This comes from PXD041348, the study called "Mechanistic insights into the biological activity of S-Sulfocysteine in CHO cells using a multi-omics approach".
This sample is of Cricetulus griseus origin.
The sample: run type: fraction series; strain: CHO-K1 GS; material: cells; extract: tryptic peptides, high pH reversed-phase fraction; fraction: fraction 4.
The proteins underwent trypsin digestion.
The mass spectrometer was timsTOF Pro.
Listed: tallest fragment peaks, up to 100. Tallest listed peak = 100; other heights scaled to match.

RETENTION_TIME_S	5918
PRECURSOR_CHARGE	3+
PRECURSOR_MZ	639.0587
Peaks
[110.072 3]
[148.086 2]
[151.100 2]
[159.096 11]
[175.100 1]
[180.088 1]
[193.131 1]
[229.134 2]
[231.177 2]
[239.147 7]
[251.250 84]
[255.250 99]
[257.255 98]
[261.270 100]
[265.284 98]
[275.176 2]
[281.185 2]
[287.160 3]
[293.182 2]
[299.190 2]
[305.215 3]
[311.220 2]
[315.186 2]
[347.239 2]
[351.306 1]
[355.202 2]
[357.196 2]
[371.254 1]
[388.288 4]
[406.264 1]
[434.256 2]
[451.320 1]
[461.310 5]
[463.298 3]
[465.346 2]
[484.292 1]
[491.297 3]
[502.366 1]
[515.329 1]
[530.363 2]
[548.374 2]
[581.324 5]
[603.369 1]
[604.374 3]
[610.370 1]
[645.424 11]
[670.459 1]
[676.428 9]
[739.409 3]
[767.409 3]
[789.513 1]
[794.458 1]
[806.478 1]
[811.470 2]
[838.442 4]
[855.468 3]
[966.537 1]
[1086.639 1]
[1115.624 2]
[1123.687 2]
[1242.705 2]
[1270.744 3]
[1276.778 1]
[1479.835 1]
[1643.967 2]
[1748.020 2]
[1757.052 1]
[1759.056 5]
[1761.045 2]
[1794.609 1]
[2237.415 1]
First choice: (tmtpro)-EFWAK(tmtpro)PK(tmtpro)P (prob. 90%)
Modifications: a TMTpro tag on the N-terminus, a TMTpro tag on K5 and a TMTpro tag on K7; Precursor mass error: -0.3 ppm; Cleavages seen: 6 of 7; Precursor neutral mass: 1914.154 Da
Ions assigned: {"305.215": "tag ion", "406.264": "a_1", "434.256": "b_1", "530.363": "y_2-H2O", "548.374": "y_2", "581.324": "b_2", "645.424": "y_3", "739.409": "a_3", "767.409": "b_3", "838.442": "b_4", "1270.744": "b_5"}